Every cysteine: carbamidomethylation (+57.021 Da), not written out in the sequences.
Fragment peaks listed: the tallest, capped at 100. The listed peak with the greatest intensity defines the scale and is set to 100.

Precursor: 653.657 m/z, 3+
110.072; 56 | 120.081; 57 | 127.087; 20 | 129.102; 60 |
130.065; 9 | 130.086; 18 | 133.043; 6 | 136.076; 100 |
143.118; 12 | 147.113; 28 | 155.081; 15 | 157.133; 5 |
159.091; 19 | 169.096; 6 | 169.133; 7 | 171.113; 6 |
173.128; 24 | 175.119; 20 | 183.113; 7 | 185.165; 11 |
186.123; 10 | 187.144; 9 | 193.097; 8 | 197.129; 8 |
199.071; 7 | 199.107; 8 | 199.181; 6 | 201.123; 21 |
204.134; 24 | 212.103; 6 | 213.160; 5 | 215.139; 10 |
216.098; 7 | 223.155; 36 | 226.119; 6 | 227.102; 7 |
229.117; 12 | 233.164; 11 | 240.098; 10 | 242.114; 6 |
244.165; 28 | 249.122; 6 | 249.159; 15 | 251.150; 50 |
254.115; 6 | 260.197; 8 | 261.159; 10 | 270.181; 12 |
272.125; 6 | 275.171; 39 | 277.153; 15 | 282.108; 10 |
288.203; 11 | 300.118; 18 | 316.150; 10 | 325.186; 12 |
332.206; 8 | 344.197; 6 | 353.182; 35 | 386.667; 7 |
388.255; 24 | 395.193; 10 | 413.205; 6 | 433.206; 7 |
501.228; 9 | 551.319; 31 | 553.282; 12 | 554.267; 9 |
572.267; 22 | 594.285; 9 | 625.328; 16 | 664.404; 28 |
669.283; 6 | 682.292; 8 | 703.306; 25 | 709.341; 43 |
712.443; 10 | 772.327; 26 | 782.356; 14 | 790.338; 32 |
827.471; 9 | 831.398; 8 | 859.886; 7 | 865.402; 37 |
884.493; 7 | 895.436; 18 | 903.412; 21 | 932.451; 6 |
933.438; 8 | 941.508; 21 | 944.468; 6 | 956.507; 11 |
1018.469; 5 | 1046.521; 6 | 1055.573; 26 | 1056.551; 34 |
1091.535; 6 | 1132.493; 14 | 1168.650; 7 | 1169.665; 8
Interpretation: KGEADAMSLDGGYLYIAGK
Estimated confidence: 99%
Modified residues: none | Molecular formula: C86H135N21O29S | Protein match: Serotransferrin (TF, Q29443) | Location: 405-423 | Measured neutral mass: 1957.949 Da | Residues the ladder does not order: K1-G2, E3-D5, L9-D10
Matched peaks: 129.102: y1-H2O+; 130.086: y1-NH3+; 136.076: imm. Y; 147.113: y1+; 169.096: b2-NH3+; 186.123: b2+; 204.134: y2+; 242.114: b5-H2O++; 275.171: y3+; 316.150: internal SLD; 386.667: b8-H2O++; 388.255: y4+; 501.228: b5+; 551.319: y5+; 572.267: b6+; 664.404: y6+; 703.306: b7+; 772.327: b8-H2O+; 790.338: b8+; 827.471: y7+; 884.493: y8+; 941.508: y9+; 1132.493: b12+

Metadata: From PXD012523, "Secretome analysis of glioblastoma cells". Organism: Homo sapiens. The sample: strain: LN308 glioblastoma cell line; material: conditioned medium (secretome); medium: serum-free DMEM; extract: ethanol-precipitated proteins, tryptic digest. The digesting enzyme was trypsin. The peptide ions were fragmented by HCD; the mass spectrometer was Q Exactive.